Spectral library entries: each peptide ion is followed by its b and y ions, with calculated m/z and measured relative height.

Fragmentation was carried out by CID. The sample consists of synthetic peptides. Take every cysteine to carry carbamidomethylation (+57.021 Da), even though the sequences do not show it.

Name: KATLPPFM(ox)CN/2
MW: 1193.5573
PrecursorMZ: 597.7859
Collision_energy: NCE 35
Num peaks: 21
200.139 2 b2
256.166 1 b5²⁺
293.091 3 y2
301.187 2 b3
304.692 1 b6²⁺
378.226 1 b7²⁺
414.271 63 b4
440.127 6 y3
451.744 1 b8²⁺
511.324 4 b5
531.759 7 b9²⁺
587.195 1 y4
608.377 1 b6
684.248 4 y5
755.445 6 b7
781.301 100 y6
894.385 4 y7
902.480 6 b8
995.432 1 y8
1062.511 2 b9
1066.470 1 y9

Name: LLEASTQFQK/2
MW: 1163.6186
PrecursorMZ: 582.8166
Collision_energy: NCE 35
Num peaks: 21
227.175 38 b2
275.171 4 y2
326.177 1 y5²⁺
356.218 15 b3
369.693 1 y6²⁺
405.211 1 y7²⁺
422.240 18 y3
427.255 19 b4
469.733 12 y8²⁺
514.287 7 b5
526.275 10 y9²⁺
550.298 12 y4
615.335 3 b6
651.346 21 y5
738.378 44 y6
743.393 10 b7
809.415 50 y7
890.462 6 b8
938.458 100 y8
1018.520 18 b9
1051.542 2 y9

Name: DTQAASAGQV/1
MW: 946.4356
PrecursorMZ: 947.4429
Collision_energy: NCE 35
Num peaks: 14
303.166 1 y3
345.140 1 b3
374.203 2 y4
416.178 6 b4
461.235 16 y5
487.215 16 b5
532.273 9 y6
574.247 23 b6
603.310 8 y7
645.284 46 b7
702.305 23 b8
731.368 5 y8
830.364 100 b9
832.416 2 y9

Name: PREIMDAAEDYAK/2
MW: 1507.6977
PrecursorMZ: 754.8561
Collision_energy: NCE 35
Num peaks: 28
218.150 7 y2
254.161 10 b2
381.213 46 y3
383.204 8 b3
407.200 7 b7²⁺
442.718 3 b8²⁺
496.240 33 y4
496.288 33 b4
507.216 5 y9²⁺
507.240 5 b9²⁺
564.753 28 b10²⁺
625.283 23 y5
627.328 27 b5
646.285 9 b11²⁺
696.320 13 y6
706.330 11 y12²⁺
742.355 93 b6
767.357 77 y7
813.392 16 b7
882.384 14 y8
884.429 17 b8
1013.424 61 y9
1013.472 61 b9
1126.509 3 y10
1128.499 100 b10
1255.551 3 y11
1291.562 30 b11
1362.599 45 b12

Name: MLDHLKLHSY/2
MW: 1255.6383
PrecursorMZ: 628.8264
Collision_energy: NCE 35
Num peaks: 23
182.081 13 y1
245.132 4 b2
269.113 33 y2
324.179 1 y5²⁺
360.159 8 b3
406.172 19 y3
426.244 2 b7²⁺
449.251 41 y7²⁺
494.773 100 b8²⁺
497.218 22 b4
506.764 30 y8²⁺
519.256 10 y4
563.306 12 y9²⁺
610.302 62 b5
647.351 21 y5
738.397 11 b6
760.435 20 y6
851.481 12 b7
897.494 12 y7
988.540 20 b8
1012.521 11 y8
1075.572 4 b9
1125.605 1 y9

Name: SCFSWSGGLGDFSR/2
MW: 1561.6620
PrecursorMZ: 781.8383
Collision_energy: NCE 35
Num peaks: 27
248.070 6 b2
262.151 5 y2
376.190 1 y7²⁺
395.138 8 b3
409.219 15 y3
482.170 8 b4
524.246 13 y4
541.257 2 y10²⁺
581.268 62 y5
658.307 12 y12²⁺
668.250 10 b5
694.352 14 y6
738.322 8 y13²⁺
751.373 25 y7
755.282 15 b6
808.395 60 y8
812.303 3 b7
869.325 3 b8
895.427 100 y9
982.409 21 b9
1039.430 6 b10
1081.506 37 y10
1154.457 11 b11
1168.538 33 y11
1301.526 7 b12
1315.607 28 y12
1388.558 5 b13

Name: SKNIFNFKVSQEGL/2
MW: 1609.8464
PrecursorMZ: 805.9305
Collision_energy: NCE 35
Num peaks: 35
318.166 6 y3
330.177 7 b3
380.714 1 y7²⁺
426.224 10 b7²⁺
443.261 20 b4
446.225 4 y4
454.248 1 y8²⁺
490.272 1 b8²⁺
511.269 1 y9²⁺
533.257 14 y5
539.806 1 b9²⁺
583.322 2 b10²⁺
590.330 24 b5
632.325 12 y6
641.346 1 y11²⁺
647.351 14 b11²⁺
698.367 8 y12²⁺
704.373 17 b6
711.872 59 b12²⁺
740.383 21 b13²⁺
760.420 45 y7
762.414 8 y13²⁺
851.441 30 b7
907.488 40 y8
979.536 29 b8
1021.531 61 y9
1078.604 52 b9
1165.636 19 b10
1168.600 100 y10
1281.684 26 y11
1293.695 15 b11
1395.727 42 y12
1422.738 1 b12
1479.759 1 b13
1523.822 1 y13

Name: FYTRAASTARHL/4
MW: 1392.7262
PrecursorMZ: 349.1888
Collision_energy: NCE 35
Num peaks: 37
132.102 2 y1
166.105 1 y4³⁺
213.135 1 y3²⁺
248.653 1 y4²⁺
252.477 1 y7³⁺
269.161 1 y2
276.156 1 y8³⁺
299.177 1 y5²⁺
311.139 5 b2
320.166 1 b5²⁺
328.190 2 y9³⁺
342.693 1 y6²⁺
355.685 1 b6²⁺
361.872 89 y10³⁺
375.865 1 b10³⁺
378.212 1 y7²⁺
399.201 1 b7²⁺
412.187 1 b3
413.730 1 y8²⁺
416.227 100 y11³⁺
421.551 10 b11³⁺
425.262 1 y3
449.725 1 b8²⁺
491.781 1 y9²⁺
496.299 2 y4
542.305 1 y10²⁺
563.294 2 b10²⁺
568.288 1 b4
597.347 1 y5
623.836 1 y11²⁺
639.325 1 b5
684.379 1 y6
710.362 1 b6
755.416 1 y7
797.394 1 b7
826.453 1 y8
969.479 1 b9

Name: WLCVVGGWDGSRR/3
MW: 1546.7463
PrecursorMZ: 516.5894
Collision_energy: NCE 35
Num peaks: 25
166.114 1 y2²⁺
175.119 15 y1
238.140 7 y4²⁺
300.171 10 b2
331.220 2 y2
417.204 16 y7²⁺
418.252 6 y3
445.715 13 y8²⁺
460.201 54 b3
475.274 10 y4
495.249 46 y9²⁺
544.783 23 y10²⁺
559.270 4 b4
590.300 14 y5
624.799 100 y11²⁺
658.338 8 b5
681.341 40 y12²⁺
687.325 4 b12²⁺
715.360 4 b6
772.381 8 b7
776.380 1 y6
833.401 2 y7
890.423 1 y8
989.491 1 y9
1073.487 1 b9

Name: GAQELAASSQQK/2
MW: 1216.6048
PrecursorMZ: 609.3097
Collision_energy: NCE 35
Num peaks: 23
257.124 4 b3
275.171 6 y2
324.669 1 y6²⁺
360.188 1 y7²⁺
386.167 12 b4
403.230 15 y3
481.251 5 y9²⁺
490.262 100 y4
499.251 27 b5
545.280 15 y10²⁺
570.288 43 b6
577.294 79 y5
580.799 2 y11²⁺
641.325 40 b7
648.331 59 y6
719.368 51 y7
728.357 83 b8
815.389 20 b9
832.452 13 y8
943.448 13 b10
961.495 9 y9
1071.506 19 b11
1089.553 1 y10

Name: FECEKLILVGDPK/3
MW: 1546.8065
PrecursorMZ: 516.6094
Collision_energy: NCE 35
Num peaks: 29
147.113 1 y1
244.166 57 y2
258.145 1 y5²⁺
277.118 4 b2
314.687 4 y6²⁺
359.193 1 y3
371.229 2 y7²⁺
404.189 2 b6²⁺
416.214 20 y4
427.771 1 y8²⁺
437.149 2 b3
460.731 15 b7²⁺
491.818 1 y9²⁺
556.340 1 y10²⁺
566.192 1 b4
566.807 37 b9²⁺
595.318 2 b10²⁺
628.366 21 y6
636.355 16 y11²⁺
652.831 100 b11²⁺
694.286 3 b5
700.876 1 y12²⁺
701.358 1 b12²⁺
741.451 2 y7
807.371 8 b6
854.535 1 y8
920.455 14 b7
1033.539 8 b8
1132.607 1 b9

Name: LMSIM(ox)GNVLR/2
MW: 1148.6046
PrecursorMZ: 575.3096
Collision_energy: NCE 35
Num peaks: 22
175.119 5 y1
245.132 14 b2
279.672 1 y5²⁺
288.203 12 y2
332.164 8 b3
353.189 5 y6²⁺
387.271 5 y3
409.731 3 y7²⁺
445.248 4 b4
453.247 40 y8²⁺
501.314 5 y4
518.768 16 y9²⁺
558.336 35 y5
592.283 4 b5
649.305 1 b6
705.371 54 y6
763.348 1 b7
818.455 15 y7
862.416 4 b8
905.487 100 y8
975.500 5 b9
1036.528 2 y9

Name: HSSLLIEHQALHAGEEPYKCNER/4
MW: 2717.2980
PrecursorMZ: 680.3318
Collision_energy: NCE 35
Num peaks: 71
213.111 1 b4²⁺
225.098 4 b2
236.115 1 y5³⁺
289.621 1 y4²⁺
290.469 2 y6³⁺
304.162 3 y2
306.500 1 b8³⁺
326.195 1 b6²⁺
349.186 2 b9³⁺
353.669 3 y5²⁺
390.716 2 b7²⁺
410.559 1 b11³⁺
418.204 5 y3
425.214 4 b4
427.856 3 y10³⁺
451.535 2 y11³⁺
456.246 4 b12³⁺
459.246 10 b8²⁺
483.727 25 y7²⁺
497.221 7 y12³⁺
523.275 13 b9²⁺
538.298 8 b5
548.248 37 y8²⁺
558.595 4 y14³⁺
558.793 12 b10²⁺
578.235 12 y4
584.960 11 b16³⁺
601.281 15 y15³⁺
612.769 6 y9²⁺
615.336 9 b11²⁺
617.311 10 b17³⁺
641.280 42 y10²⁺
646.967 14 y16³⁺
651.382 9 b6
671.666 97 b18³⁺
683.865 2 b12²⁺
689.982 4 y17³⁺
706.330 13 y5
719.383 6 b13²⁺
727.676 14 y18³⁺
747.894 45 b14²⁺
767.708 4 b20³⁺
780.425 13 b7
801.870 100 y13²⁺
803.066 26 y20³⁺
805.722 2 b21³⁺
812.416 23 b15²⁺
848.736 7 b22³⁺
861.087 57 y22³⁺
869.393 7 y6
876.937 13 b16²⁺
901.418 21 y15²⁺
917.484 5 b8
966.446 17 y7
969.947 11 y16²⁺
1006.995 6 b18²⁺
1045.542 3 b9
1091.011 2 y18²⁺
1095.489 3 y8
1116.580 2 b10
1147.553 1 y19²⁺
1151.058 1 b20²⁺
1204.095 1 y20²⁺
1229.664 2 b11
1247.611 1 y21²⁺
1272.600 1 b22²⁺
1281.553 2 y10
1352.590 1 y11
1366.723 1 b12
1489.649 1 y12
1752.866 1 b16

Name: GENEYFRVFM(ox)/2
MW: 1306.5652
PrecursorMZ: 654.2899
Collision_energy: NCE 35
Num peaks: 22
187.071 1 b2
301.114 5 b3
313.122 68 y2
358.183 1 y5²⁺
412.190 19 y3
430.157 15 b4
439.715 1 y6²⁺
498.233 2 b8²⁺
504.236 2 y7²⁺
561.258 43 y8²⁺
568.291 71 y4
571.767 20 b9²⁺
593.220 28 b5
625.779 1 y9²⁺
715.360 100 y5
740.289 23 b6
878.423 71 y6
896.390 32 b7
995.458 90 b8
1007.466 12 y7
1121.508 7 y8
1142.526 79 b9